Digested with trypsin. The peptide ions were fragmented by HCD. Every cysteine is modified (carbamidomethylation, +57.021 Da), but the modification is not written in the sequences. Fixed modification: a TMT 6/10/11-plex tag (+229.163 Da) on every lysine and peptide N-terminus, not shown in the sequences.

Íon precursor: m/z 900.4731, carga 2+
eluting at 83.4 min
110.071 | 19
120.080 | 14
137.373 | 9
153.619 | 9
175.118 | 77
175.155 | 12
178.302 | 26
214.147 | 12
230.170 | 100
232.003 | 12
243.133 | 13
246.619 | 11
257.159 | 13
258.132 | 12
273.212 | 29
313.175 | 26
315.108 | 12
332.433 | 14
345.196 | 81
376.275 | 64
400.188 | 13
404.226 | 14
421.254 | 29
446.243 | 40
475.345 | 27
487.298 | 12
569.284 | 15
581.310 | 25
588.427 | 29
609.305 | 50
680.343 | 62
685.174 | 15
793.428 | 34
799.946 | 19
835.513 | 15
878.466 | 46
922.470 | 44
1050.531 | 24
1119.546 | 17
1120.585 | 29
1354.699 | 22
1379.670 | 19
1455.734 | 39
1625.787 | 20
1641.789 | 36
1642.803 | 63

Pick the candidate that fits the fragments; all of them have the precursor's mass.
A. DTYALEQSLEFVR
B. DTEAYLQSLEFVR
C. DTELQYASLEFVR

Answer: A

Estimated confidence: 99%
Peak identities:
  175.118 y1
  421.254 y3
  878.466 y7
  1120.585 y9
  1354.699 y11
  1455.734 y12
  345.196 b1
  446.243 b2
  609.305 b3
  680.343 b4
  793.428 b5
  922.470 b6
  1050.531 b7
  1379.670 b10
  257.159 y2-NH3
  404.226 y3-NH3
  1119.546 b8-H2O
  581.310 a3
  243.133 LE internal
  120.080 Imm-F
  230.170 tag ion